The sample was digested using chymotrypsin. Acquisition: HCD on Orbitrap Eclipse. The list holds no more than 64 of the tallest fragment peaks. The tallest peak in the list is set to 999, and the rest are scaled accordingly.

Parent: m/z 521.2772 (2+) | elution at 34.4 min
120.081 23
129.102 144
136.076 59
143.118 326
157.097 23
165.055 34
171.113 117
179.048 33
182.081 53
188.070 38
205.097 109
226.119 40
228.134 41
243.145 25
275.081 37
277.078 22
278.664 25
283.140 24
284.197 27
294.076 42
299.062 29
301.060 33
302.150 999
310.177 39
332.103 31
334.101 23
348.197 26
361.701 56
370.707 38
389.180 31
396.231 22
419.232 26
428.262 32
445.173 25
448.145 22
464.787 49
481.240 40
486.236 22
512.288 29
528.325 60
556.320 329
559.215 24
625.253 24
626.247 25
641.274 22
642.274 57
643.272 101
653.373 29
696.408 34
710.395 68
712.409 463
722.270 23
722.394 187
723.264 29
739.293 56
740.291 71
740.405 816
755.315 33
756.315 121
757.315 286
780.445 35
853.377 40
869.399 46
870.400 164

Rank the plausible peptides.
VARTQPSPW
Match confidence: firm, 99%

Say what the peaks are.
a2 at 143.12; b2 at 171.11; y1 at 205.10; internal QP at 226.12; b5++ at 278.66; y2 at 302.15; b7-H2O++ at 361.70; b7++ at 370.71; y3 at 389.18; b8++ at 419.23; b4 at 428.26; y4 at 486.24; a5 at 528.33; b5 at 556.32; b6 at 653.37; a7 at 712.41; b7-H2O at 722.39; b7 at 740.41

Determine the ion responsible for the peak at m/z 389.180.
m/z 389.180 = y3; the last 3 residues (SPW), charge 1+.

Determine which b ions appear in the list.
b2, b4, b5, b6, b7 and b8.